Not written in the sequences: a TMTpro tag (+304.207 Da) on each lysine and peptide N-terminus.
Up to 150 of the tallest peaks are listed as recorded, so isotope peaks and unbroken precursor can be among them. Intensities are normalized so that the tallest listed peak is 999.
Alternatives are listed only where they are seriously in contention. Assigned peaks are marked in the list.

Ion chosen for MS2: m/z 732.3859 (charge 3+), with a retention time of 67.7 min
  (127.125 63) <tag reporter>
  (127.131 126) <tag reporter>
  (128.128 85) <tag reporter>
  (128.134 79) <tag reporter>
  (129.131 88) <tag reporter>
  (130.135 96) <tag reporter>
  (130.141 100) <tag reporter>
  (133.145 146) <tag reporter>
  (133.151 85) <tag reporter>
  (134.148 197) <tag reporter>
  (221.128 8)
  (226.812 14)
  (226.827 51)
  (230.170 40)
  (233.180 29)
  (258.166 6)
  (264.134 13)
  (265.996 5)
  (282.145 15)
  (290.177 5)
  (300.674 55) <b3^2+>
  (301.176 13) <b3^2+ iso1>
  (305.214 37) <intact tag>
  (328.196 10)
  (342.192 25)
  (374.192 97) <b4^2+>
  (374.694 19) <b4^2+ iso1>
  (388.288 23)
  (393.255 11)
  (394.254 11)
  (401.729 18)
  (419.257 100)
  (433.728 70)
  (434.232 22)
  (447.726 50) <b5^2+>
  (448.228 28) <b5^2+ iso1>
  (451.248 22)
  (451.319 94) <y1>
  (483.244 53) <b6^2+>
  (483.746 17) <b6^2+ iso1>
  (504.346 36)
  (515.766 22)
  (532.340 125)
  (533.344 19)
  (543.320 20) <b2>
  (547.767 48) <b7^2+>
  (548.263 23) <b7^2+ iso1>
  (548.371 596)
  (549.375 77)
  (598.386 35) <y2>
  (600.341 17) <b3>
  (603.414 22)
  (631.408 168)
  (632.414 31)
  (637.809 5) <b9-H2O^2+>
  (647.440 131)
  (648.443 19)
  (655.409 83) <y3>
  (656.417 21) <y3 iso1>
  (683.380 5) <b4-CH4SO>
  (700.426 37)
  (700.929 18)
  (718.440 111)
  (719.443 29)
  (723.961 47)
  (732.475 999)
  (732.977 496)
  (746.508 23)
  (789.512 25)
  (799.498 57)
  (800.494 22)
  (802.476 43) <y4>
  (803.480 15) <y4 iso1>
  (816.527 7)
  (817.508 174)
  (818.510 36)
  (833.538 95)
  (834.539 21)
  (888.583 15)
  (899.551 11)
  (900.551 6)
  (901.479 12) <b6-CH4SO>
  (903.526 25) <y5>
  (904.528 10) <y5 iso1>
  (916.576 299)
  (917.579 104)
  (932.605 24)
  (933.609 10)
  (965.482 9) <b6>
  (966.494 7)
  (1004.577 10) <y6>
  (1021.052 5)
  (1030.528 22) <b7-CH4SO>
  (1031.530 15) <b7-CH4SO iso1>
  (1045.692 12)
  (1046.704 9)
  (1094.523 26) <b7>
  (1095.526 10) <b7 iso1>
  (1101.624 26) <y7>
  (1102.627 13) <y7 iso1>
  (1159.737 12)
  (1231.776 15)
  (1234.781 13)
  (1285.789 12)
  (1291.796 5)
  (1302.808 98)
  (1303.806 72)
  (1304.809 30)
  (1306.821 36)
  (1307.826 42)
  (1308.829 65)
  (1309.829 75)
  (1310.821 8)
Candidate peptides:
1) THGM(ox)FAEPTTFGFK, probability 99%
PTMs: oxidation on M4
Elemental formula: C89[13C]14H153N19[15N]4O27S
Error: -0.9 ppm
Matched intensity: 29%
Protein: Adenylosuccinate lyase (purB, Q6MLQ8)
Residues: 131-144
Apparently also in the isolation window: NLVSVVPK (2+, m/z 732.47): b2 532.34, y2 548.37, b3 631.41, y3 647.44, b4 718.44, y4 746.51, b5 817.51, y5 833.54, b6 916.58, y6 932.61, y7 1045.69

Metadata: Sample origin: Bdellovibrio bacteriovorus HD100. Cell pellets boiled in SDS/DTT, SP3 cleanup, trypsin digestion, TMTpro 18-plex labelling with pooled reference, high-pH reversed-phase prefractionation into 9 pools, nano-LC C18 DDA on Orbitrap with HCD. Recorded for this sample: strain: HD100 and K-12 MG1655; material: cell pellet; genotype: wild type; medium: Ca/HEPES buffer. Peptides were generated by digestion with trypsin. Note that the instrument was Orbitrap Fusion Lumos.